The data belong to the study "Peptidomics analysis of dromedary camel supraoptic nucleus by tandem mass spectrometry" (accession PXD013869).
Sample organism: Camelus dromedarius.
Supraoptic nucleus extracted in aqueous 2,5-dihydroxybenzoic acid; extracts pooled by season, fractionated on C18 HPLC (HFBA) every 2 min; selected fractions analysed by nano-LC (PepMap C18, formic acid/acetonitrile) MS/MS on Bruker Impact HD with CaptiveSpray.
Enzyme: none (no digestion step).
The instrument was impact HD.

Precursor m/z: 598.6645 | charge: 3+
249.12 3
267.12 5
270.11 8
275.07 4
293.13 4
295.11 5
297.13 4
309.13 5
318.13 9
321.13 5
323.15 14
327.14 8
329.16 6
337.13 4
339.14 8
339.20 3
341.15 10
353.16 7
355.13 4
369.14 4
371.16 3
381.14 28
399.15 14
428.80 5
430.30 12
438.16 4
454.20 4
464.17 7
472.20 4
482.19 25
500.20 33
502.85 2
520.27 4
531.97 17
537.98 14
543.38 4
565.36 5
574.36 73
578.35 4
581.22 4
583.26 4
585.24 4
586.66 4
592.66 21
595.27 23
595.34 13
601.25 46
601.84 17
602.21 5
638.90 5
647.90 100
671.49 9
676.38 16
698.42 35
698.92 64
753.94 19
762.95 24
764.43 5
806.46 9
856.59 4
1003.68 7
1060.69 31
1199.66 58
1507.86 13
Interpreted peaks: 430.30 y4; 543.38 y5; 671.49 y6; 856.59 y8; 428.80 y8^2; 1003.68 y9; 1060.69 y10; 574.36 y11^2; 647.90 y12^2; 698.42 y13^2; 762.95 y14^2; 806.46 y15^2; 537.98 y15^3; 270.11 b3; 399.15 b4; 500.20 b5; 565.36 y11-H2O^2; 638.90 y12-H2O^2; 1507.86 y14-NH3; 753.94 y14-H2O^2; 381.14 b4-H2O; 482.19 b5-H2O; 371.16 a4; 592.66 precursor-H2O^3
Proposed peptide: (-17.03)-QASETFSGFGKKIGLLK
Probability correct: 0.99
Molecular formula: C83H132N20O24
Precursor error: -0.4 ppm
Cleavages seen: 11 of 16
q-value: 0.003
Source protein: Adipogenesis regulatory factor (Cadr_000009002, A0A5N4DJ89)
Location: 60-76
Species: Camelus dromedarius
Neutral mass: 1792.972 Da
Stretches of unproven order: Q1-A2, G10-K11, G14-K17